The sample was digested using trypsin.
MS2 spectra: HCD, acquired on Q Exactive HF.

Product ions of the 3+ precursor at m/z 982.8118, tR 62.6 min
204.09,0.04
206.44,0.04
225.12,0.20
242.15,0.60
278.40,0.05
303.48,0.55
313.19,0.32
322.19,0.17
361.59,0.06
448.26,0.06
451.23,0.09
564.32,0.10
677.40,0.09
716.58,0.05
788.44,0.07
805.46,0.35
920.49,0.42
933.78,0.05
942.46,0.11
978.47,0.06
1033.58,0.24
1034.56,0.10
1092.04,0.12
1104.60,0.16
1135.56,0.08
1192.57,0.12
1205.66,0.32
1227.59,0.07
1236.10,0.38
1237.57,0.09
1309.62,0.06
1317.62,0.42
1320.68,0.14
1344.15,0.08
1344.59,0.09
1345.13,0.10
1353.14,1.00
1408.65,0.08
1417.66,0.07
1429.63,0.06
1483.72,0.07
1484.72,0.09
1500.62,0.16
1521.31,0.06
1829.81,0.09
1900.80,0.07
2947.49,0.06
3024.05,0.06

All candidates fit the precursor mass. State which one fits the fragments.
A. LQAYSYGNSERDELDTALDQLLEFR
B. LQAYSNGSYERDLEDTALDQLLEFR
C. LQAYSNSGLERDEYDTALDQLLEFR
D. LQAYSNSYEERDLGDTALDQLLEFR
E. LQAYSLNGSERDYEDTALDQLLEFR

Option C: LQAYSNSGLERDEYDTALDQLLEFR.

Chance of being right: 99%
Peak assignments: {"b2-NH3+": 225.12, "b2+": 242.15, "b3+": 313.19, "y2+": 322.19, "y3+": 451.23, "y4+": 564.32, "y5+": 677.40, "y6-NH3+": 788.44, "y6+": 805.46, "y7+": 920.49, "y15++": 942.46, "y8+": 1033.58, "y18++": 1092.04, "y9+": 1104.60, "y19++": 1135.56, "y20++": 1192.57, "y10+": 1205.66, "y21-NH3++": 1227.59, "y21++": 1236.10, "y22++": 1317.62, "y11+": 1320.68, "y23-H2O++": 1344.15, "y23++": 1353.14, "y24-NH3++": 1408.65, "y12+": 1483.72, "y12+ isotope": 1484.72}